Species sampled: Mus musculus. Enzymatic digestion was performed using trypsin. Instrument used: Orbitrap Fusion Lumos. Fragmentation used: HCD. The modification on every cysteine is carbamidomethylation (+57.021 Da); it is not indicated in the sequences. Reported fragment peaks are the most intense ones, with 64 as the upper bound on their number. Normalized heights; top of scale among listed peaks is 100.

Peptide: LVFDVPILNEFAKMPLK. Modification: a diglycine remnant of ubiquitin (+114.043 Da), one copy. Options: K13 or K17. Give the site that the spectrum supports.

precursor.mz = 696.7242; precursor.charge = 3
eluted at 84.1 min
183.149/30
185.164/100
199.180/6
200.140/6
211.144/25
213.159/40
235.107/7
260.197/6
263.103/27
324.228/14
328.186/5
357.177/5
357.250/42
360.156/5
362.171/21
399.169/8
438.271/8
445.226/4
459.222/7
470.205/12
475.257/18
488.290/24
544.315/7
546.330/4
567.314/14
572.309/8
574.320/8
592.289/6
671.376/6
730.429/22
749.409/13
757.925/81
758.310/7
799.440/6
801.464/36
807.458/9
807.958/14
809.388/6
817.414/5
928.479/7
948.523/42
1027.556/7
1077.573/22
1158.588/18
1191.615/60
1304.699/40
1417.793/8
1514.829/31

y2 at 260.197, y3 at 357.250 and y4 at 488.290 will fit K13 but will not fit K17. The site is K13: LVFDVPILNEFAK[+114.0429]MPLK.

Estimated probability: 99%
Peak identities: 183.149 internal PI-CO; 185.164 a2; 211.144 internal PI; 213.159 b2; 235.107 internal FD-CO; 260.197 y2; 263.103 internal FD; 324.228 internal PIL; 357.177 internal LNE; 357.250 y3; 362.171 internal VFD; 438.271 internal PILN; 459.222 internal FDVP; 475.257 b4; 488.290 y4; 546.330 a5; 567.314 internal PILNE; 574.320 b5; 592.289 internal FAK[+114.0429]M; 671.376 b6; 730.429 y5; 749.409 y12-NH3(2+); 757.925 y12(2+); 801.464 y6; 807.458 y13(2+); 807.958 y13(2+)+i; 948.523 y7; 1077.573 y8; 1191.615 y9; 1304.699 y10; 1417.793 y11; 1514.829 y12